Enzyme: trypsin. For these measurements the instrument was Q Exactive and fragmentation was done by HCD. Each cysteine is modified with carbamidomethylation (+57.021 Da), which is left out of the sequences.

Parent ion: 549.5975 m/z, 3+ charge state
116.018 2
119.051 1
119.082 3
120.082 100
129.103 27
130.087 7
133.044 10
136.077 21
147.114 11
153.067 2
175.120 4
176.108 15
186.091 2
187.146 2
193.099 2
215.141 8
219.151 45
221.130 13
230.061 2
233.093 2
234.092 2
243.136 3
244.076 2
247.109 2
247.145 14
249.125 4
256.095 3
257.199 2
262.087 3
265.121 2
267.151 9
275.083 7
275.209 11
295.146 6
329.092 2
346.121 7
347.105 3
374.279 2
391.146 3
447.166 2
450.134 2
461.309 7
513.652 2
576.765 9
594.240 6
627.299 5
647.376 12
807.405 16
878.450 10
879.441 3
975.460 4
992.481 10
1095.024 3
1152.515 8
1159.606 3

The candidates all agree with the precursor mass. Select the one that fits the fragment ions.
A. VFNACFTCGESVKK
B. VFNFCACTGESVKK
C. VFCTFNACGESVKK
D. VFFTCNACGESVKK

D: VFFTCNACGESVKK.

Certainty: very high
Ion assignments:
y1: 147.114
y2: 275.209
y3: 374.279
y4: 461.309
y6: 647.376
y7: 807.405
y8: 878.450
y9: 992.481
y10: 1152.515
y10^2: 576.765
b2: 247.145
y1-18: 129.103
y1-17: 130.087
y2-18: 257.199
y9-17: 975.460
a2: 219.151
int FT-28: 221.130
int TC-28: 234.092
int TC-18: 244.076
int FT: 249.125
int TC: 262.087
int FF-28: 267.151
int CN: 275.083
int FF: 295.146
int CGE-18: 329.092
int CNA: 346.121
int CGE: 347.105
int TCNA: 447.166
imm. F: 120.082
imm. C(cam): 133.044